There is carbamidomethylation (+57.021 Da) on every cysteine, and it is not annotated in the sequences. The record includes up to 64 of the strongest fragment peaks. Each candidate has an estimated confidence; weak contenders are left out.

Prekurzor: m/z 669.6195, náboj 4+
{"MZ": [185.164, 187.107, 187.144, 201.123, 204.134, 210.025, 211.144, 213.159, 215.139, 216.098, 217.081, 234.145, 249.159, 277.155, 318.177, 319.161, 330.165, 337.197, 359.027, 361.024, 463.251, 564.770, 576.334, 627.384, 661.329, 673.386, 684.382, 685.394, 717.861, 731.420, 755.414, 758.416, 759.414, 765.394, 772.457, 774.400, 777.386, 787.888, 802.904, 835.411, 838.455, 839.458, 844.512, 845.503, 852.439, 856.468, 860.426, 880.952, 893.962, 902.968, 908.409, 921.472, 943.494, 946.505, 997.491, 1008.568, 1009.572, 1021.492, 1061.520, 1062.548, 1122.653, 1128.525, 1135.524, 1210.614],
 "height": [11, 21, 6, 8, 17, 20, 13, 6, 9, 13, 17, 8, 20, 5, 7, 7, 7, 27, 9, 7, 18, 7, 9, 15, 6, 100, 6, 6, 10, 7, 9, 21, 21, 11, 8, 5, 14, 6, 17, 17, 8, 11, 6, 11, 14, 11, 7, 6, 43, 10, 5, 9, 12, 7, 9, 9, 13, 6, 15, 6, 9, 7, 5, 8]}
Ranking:
#1 IVGFHGQASDVVHSIGVTVVPITNTK (confidence 0.90)
Chemical formula: C120H195N33O36
Precursor mass error: +1.7 ppm
Intensity explained: 39%
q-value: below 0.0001
Neutral mass: 2674.449 Da
Stretches of unproven order: I1-V2, G3-V12, H13-S14, T23-K26
What each peak is: y4 at 463.251, y5 at 576.334, y6 at 673.386, y6++ at 337.197, y7 at 772.457, b2 at 213.159, b12 at 1210.614, b14++ at 717.861, b15++ at 774.400, b16++ at 802.904, b17++ at 852.439, b18++ at 902.968, b15-H2O++ at 765.394, b18-H2O++ at 893.962, b19-H2O++ at 943.494, a2 at 185.164

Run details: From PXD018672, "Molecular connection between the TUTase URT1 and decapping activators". The sample is from Arabidopsis thaliana. Digestion protease: trypsin.